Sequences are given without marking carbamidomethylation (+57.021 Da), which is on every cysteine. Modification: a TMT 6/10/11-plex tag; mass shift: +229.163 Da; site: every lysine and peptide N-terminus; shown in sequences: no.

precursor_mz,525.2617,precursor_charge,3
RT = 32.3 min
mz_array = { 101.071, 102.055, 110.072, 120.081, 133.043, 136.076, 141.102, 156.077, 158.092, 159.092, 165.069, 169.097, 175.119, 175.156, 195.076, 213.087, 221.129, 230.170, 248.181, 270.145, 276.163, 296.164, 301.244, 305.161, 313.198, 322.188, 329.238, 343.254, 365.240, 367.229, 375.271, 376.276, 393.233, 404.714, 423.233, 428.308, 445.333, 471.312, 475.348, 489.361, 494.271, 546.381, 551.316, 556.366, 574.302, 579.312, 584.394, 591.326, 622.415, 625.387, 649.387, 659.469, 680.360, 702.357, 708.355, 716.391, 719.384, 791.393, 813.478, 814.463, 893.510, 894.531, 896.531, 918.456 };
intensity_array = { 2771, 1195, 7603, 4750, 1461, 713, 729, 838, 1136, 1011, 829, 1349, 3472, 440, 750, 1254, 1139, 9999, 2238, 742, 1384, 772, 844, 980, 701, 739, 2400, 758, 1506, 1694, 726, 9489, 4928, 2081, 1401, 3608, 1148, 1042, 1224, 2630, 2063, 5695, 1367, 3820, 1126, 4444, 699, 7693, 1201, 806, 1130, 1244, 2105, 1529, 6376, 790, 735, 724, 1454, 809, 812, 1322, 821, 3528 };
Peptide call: YWEM[Oxidation]QPATFR
Conf.: confident, 99%
Runners-up: none
Modified residues: oxidation on M4; Calculated mass: 1572.7598 Da; Mass error: +2.2 ppm; Share of listed intensity explained: 47%; Protein match: Asporin (ASPN, Q9BXN1); Protein positions: 356-365; Residues whose order the peaks leave open: none
What each peak is: y1 = 175.119, y2 = 322.188, y3 = 423.233, y4 = 494.271, y5 = 591.326, y5(2+) = 296.164, y6 = 719.384, b1 = 393.233, b2 = 579.312, b3 = 708.355, y1-NH3 = 158.092, y2-NH3 = 305.161, y5-NH3 = 574.302, y6-NH3 = 702.357, b4-CH4SO = 791.393, a1 = 365.240, a2 = 551.316, a3 = 680.360, PAT internal = 270.145, imm(Q) = 101.071, imm(E) = 102.055, imm(F) = 120.081, imm(Y) = 136.076, imm(W) = 159.092, cleaved tag = 230.170

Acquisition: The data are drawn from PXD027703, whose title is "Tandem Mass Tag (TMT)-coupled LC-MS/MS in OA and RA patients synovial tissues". Sample source (organism): Homo sapiens. enzyme=trypsin. The peptide ions were fragmented by HCD; the mass spectrometer was Q Exactive.